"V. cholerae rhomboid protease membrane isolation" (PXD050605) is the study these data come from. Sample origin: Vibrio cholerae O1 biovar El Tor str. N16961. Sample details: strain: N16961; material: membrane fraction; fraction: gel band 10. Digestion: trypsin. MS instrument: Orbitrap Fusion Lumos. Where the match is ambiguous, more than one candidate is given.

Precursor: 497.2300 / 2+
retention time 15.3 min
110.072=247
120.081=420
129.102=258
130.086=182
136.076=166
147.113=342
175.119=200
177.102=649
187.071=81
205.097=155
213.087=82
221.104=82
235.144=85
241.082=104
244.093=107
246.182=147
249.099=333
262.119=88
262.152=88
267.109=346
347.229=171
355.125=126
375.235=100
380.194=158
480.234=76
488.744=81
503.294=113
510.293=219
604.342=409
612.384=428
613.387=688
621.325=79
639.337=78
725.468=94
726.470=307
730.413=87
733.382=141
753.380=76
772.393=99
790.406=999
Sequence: (-17.03)-QENEYTVK
Est. probability: 0.99
Theoretical neutral mass: 992.4451 Da
Matched intensity: 23%
Bonds covered: 6 of 7
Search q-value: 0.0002
Protein: Hemolysin (VC_A0594, B1B1N2)
Location: 32-39
Protein's organism: Vibrio cholerae
Residues the ladder does not order: Q1-E2
Peak annotations: 129.102 (y1-H2O); 130.086 (y1-NH3); 136.076 (immonium Y); 147.113 (y1); 213.087 (a2); 241.082 (b2); 246.182 (y2); 347.229 (y3); 355.125 (b3); 510.293 (y4); 621.325 (y5-H2O); 639.337 (y5); 753.380 (y6)